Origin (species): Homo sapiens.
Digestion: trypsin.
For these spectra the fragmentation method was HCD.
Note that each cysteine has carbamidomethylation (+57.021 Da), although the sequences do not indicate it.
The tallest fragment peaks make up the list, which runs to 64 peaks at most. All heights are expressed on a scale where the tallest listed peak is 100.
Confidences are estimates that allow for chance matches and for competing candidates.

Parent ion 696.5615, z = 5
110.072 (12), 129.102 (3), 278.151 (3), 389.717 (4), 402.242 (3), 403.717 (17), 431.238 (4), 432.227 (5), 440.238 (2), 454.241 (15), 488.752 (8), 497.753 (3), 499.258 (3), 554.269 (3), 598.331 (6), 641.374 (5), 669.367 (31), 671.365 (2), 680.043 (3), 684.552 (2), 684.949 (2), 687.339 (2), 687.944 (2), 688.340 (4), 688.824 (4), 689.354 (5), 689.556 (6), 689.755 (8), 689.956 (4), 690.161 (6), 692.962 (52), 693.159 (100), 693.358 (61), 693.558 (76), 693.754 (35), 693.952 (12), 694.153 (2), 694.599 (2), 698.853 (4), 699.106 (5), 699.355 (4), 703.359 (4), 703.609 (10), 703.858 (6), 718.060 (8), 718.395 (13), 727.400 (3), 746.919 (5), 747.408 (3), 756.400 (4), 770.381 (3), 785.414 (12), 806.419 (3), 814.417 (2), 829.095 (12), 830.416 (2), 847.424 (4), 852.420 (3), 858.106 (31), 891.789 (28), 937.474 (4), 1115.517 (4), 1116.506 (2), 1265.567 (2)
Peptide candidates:
  RAPSSVAHTSMSDNGGFKRPLAPSGRSPVEGLGR | strong
Error: +1.8 ppm; Bonds covered: 13 of 33; From protein: U5 small nuclear ribonucleoprotein TSSC4 (TSSC4, Q9Y5U2); Location: 106-139; Species: Homo sapiens; Stretches of unproven order: R1-S5, G15-R19, P20-S27, P28-E30, G31-R34
Annotated peaks: {"y4": 402.242, "y7": 727.400, "y15^2": 746.919, "y20^3": 680.043, "y21^3": 718.060, "y22^3": 756.400, "y23^3": 785.414, "y24^3": 829.095, "y25^3": 858.106, "y26^3": 891.789, "y27^3": 937.474, "b5": 499.258, "b6": 598.331, "b7": 669.367, "b8": 806.419, "b8^2": 403.717, "b9^2": 454.241, "b10^2": 497.753, "b10-18^2": 488.752, "b11-18^2": 554.269, "a7": 641.374, "parent-18^5": 692.962, "parent-17^5": 693.159, "H immonium": 110.072, "parent-17^5 M+1": 693.358, "parent-17^5 M+2": 693.558, "parent-17^5 M+3": 693.754, "y21^3 M+1": 718.395}